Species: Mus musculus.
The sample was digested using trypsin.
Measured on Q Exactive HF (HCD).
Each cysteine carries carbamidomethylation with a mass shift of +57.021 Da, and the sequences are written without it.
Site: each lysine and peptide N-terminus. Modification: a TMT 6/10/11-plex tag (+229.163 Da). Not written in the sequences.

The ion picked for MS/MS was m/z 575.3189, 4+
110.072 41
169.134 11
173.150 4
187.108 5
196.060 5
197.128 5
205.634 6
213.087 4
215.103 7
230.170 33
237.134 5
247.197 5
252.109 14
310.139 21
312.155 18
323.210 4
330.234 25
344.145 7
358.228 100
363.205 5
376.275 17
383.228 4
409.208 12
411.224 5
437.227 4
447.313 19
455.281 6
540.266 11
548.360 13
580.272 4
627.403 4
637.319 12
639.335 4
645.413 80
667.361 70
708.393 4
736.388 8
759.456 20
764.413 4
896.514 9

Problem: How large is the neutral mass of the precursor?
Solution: 2297.246 Da, found by subtracting 1.00728 from the m/z and multiplying the difference by 4.

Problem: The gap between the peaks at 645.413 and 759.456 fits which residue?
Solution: A residue mass of 114.043, that of asparagine (N), matches the observed gap of 114.043.

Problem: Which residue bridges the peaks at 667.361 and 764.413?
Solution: The observed gap, 97.052, agrees with the residue mass of proline (P), 97.053.

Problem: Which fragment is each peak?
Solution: 110.07 is imm. H | 169.13 is int(PV-CO) | 187.11 is int(VD-CO) | 197.13 is int(PV) | 213.09 is int(PD) | 215.10 is int(VD) | 230.17 is intact tag | 237.13 is int(VH) | 252.11 is int(HN) | 310.14 is int(PPD) | 312.16 is int(PVD) | 323.21 is y4^2+ | 330.23 is a1 | 344.15 is int(DVE) | 358.23 is b1 | 376.28 is y1 | 409.21 is int(DPPV) | 411.22 is int(PVDV) | 447.31 is y2 | 455.28 is b2 | 540.27 is int(PVDVE) | 548.36 is y3 | 627.40 is y4-H2O | 637.32 is int(PPVDVE) | 639.34 is int(PVDVEV) | 645.41 is y4 | 667.36 is b4 | 759.46 is y5 | 764.41 is b5 | 896.51 is y6

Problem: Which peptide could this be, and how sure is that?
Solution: {"QPPDPPVDVEVHNPTAK": "very high"}

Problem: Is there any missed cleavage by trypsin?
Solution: The peptide contains none.

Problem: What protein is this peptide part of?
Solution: Titin (Ttn, A2ASS6), residues 16367 to 16383.

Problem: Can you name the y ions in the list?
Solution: y1, y2, y3, y4, y5 and y6.